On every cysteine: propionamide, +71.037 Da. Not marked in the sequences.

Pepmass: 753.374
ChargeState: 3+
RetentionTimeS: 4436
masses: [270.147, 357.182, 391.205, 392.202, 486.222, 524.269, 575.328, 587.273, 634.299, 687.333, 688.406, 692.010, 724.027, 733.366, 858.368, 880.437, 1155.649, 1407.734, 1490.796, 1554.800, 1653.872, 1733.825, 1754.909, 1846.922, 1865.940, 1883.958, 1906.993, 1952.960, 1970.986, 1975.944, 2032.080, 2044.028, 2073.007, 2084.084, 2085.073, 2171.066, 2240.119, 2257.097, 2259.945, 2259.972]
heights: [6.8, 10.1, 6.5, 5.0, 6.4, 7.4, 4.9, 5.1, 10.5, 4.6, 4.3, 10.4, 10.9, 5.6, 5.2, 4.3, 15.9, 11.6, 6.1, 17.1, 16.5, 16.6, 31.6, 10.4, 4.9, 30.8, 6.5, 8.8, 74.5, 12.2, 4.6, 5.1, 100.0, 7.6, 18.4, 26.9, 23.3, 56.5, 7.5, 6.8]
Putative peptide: SSLSETVFDHPPSSVIALPM[Oxidation]K (prob. 90%)
Formula: C100H160N24O33S | Monoisotopic mass: 2257.1300 Da | Explained intensity: 47% | Source protein: Protein piccolo (PCLO, Q9Y6V0) | Measured neutral mass: 2257.100 Da | Residues the ladder does not order: D9-H10, P11-V15, A17-L18, P19-K21
Ions assigned: 270.147 (b3-H2O), 357.182 (b4-H2O), 391.205 (y3), 486.222 (b5-H2O), 575.328 (y5), 587.273 (b6-H2O), 688.406 (y6), 1155.649 (y11), 1407.734 (y13), 1490.796 (y14-CH4SO), 1554.800 (y14), 1653.872 (y15), 1754.909 (y16), 1865.940 (y17-H2O), 1883.958 (y17), 1906.993 (y18-CH4SO), 1952.960 (y18-H2O), 1970.986 (y18), 2084.084 (y19), 2085.073 (y19 iso1)
Probable co-eluting peptide: SPPELGERPDELGFVMDNVR/3 at m/z 753.05, with 524.269 (b5), 634.299 (y5), 733.366 (y6), 880.437 (y7), 1733.825 (y15), 1846.922 (y16), 2073.007 (y18)

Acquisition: Source organism: Homo sapiens. Sample details: material: cerebral cortex; clinical group: chronic traumatic encephalopathy; extract: sarkosyl-insoluble fraction. Proteins were digested with trypsin. Instrument | timsTOF Pro.